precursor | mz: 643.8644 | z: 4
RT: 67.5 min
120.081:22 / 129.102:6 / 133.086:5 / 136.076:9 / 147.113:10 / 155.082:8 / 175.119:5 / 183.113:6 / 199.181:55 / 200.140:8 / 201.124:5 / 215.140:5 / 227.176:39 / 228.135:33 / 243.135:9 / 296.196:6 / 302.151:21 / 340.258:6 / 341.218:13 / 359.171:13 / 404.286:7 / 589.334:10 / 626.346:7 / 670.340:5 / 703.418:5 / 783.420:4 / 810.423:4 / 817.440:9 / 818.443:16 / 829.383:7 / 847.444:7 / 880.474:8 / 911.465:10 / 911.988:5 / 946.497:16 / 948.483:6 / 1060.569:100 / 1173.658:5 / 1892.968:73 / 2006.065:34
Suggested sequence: LNIIIIAEGAIDRN[Deamidated]GKPISSSYVK - moderate
Measured neutral mass: 2571.428 Da
Fragment matches: 147.113 y1 +K, 670.340 y6, 783.420 y7 +I, 880.474 y8 +P, 818.443 y15++, 911.465 y17++ +EG, 1892.968 y18 +A, 2006.065 y19 +I, 228.135 b2 +LN, 341.218 b3 +I, 129.102 y1-H2O, 200.140 a2, 340.258 int. III, 136.076 imm(Y)

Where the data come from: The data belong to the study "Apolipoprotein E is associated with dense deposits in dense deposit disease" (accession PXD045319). Organism(s): Homo sapiens. Sample conditions: material: laser-microdissected glomeruli (FFPE kidney biopsy). The enzyme used for digestion was trypsin.